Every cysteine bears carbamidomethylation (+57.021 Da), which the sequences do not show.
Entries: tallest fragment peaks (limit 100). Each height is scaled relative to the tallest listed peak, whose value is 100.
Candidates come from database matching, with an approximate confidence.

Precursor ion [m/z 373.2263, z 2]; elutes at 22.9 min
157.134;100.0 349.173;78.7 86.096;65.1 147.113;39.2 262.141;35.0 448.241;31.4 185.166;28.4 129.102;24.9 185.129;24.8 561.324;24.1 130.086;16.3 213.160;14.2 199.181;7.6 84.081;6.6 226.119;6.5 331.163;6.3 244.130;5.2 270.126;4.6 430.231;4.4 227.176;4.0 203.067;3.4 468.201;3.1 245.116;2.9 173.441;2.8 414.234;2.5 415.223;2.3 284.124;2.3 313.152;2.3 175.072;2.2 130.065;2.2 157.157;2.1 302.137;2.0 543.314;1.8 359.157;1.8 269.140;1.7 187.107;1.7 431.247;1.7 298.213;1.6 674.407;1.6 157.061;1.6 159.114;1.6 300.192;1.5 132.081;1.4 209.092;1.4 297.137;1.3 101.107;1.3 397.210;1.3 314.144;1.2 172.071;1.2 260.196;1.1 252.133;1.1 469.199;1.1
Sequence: ALLVSDK [99%]
Formula: C33H60N8O11 | Mass error: -0.1 ppm | Backbone bonds with an ion: 6 of 6 | Protein: L-lysine 2,3-aminomutase (kamA, Q8RHX4) | Taxon: Fusobacterium nucleatum
Peak labels:
mz,ion
84.081,K-NH3 immonium
86.096,L/I immonium
101.107,K immonium
129.102,y1-H2O
130.086,y1-NH3
147.113,y1
157.134,a2
159.114,int. VS-CO
175.072,int. SD-CO
185.129,b2
185.166,int. LV-CO
187.107,int. VS
199.181,int. LL-CO
203.067,int. SD
213.160,int. LV
227.176,int. LL
244.130,y2-H2O
245.116,y2-NH3
262.141,y2
284.124,int. VSD-H2O
298.213,b3
300.192,int. LVS
302.137,int. VSD
331.163,y3-H2O
349.173,y3
415.223,int. LVSD
430.231,y4-H2O
448.241,y4
543.314,y5-H2O
561.324,y5
674.407,y6

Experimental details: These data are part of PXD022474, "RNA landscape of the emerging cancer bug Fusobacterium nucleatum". The sample was obtained from Fusobacterium nucleatum subsp. nucleatum ATCC 23726. Sample conditions: strain: ATCC 23726. Digestion was done with trypsin. Which instrument and fragmentation? Orbitrap Fusion and HCD.